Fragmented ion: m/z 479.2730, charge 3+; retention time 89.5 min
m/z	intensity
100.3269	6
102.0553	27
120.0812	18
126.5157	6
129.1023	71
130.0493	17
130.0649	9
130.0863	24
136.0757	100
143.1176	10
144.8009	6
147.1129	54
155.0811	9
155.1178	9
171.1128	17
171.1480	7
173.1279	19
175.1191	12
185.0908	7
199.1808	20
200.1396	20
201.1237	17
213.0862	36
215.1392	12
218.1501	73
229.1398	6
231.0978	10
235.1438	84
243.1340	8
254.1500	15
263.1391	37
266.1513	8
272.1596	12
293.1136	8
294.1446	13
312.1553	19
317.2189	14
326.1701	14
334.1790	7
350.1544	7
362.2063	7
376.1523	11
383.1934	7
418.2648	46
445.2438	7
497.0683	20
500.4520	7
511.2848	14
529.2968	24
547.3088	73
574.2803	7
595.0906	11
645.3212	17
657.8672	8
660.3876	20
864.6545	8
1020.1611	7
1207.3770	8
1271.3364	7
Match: YVVATELIETVAK 99%
Molecular formula: C66H110N14O21; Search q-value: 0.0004; Order not fixed by the main ion series: Y1-V2, A4-L7
Peak identities:
100.3269	6	unknown
102.0553	27	imm(E)
120.0812	18	unknown
126.5157	6	unknown
129.1023	71	y1-H2O
130.0493	17	unknown
130.0649	9	unknown
130.0863	24	y1-NH3
136.0757	100	imm(Y)
143.1176	10	int VA-CO
144.8009	6	unknown
147.1129	54	y1
155.0811	9	unknown
155.1178	9	unknown
171.1128	17	int VA
171.1480	7	unknown
173.1279	19	unknown
175.1191	12	unknown
185.0908	7	unknown
199.1808	20	unknown
200.1396	20	y2-H2O
201.1237	17	y2-NH3
213.0862	36	int TE-H2O
215.1392	12	int EL-CO
218.1501	73	y2
229.1398	6	unknown
231.0978	10	int TE
235.1438	84	a2
243.1340	8	int EL
254.1500	15	int VAT-H2O
263.1391	37	b2
266.1513	8	unknown
272.1596	12	int VAT
293.1136	8	unknown
294.1446	13	unknown
312.1553	19	unknown
317.2189	14	y3
326.1701	14	unknown
334.1790	7	unknown
350.1544	7	unknown
362.2063	7	b3
376.1523	11	unknown
383.1934	7	unknown
418.2648	46	y4
445.2438	7	unknown
497.0683	20	unknown
500.4520	7	unknown
511.2848	14	unknown
529.2968	24	y5-H2O
547.3088	73	y5
574.2803	7	unknown
595.0906	11	unknown
645.3212	17	b6-H2O
657.8672	8	unknown
660.3876	20	y6
864.6545	8	unknown
1020.1611	7	unknown
1207.3770	8	unknown
1271.3364	7	unknown

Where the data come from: Sample: Priestia megaterium NBRC 15308 = ATCC 14581. Sample conditions: strain: NBRC 15308 (ATCC 14581). The sample was digested using trypsin. MS instrument: Q Exactive.